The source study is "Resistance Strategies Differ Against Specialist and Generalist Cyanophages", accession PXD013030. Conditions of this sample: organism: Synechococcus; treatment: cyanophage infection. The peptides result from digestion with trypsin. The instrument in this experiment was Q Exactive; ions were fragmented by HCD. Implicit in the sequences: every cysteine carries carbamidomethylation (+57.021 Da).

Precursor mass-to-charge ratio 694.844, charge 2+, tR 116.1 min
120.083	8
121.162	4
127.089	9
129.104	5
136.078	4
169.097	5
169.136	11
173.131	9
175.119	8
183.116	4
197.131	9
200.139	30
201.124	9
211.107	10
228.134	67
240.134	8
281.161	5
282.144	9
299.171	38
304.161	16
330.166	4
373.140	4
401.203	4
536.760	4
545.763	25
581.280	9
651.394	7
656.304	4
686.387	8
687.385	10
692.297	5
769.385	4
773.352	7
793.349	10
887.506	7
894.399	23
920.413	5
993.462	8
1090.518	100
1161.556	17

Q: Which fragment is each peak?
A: internal AP (169.097), y1 (175.119), a2 (200.139), internal VT (201.124), b2-NH3 (211.107), b2 (228.134), b3-H2O (281.161), b3-NH3 (282.144), b3 (299.171), y2 (304.161), y9-H2O++ (536.760), y9++ (545.763), y10++ (581.280), y5 (692.297), y6 (793.349), y7 (894.399), y8 (993.462), y9 (1090.518), y10 (1161.556)

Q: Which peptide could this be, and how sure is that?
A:
#1 NLAPVTTCLDER [high]

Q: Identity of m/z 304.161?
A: m/z 304.161 = y2; the last 2 residues (ER), charge 1+.

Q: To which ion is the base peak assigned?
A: The peak at m/z 1090.518 is y9: the last 9 residues (PVTTCLDER), charge 1+.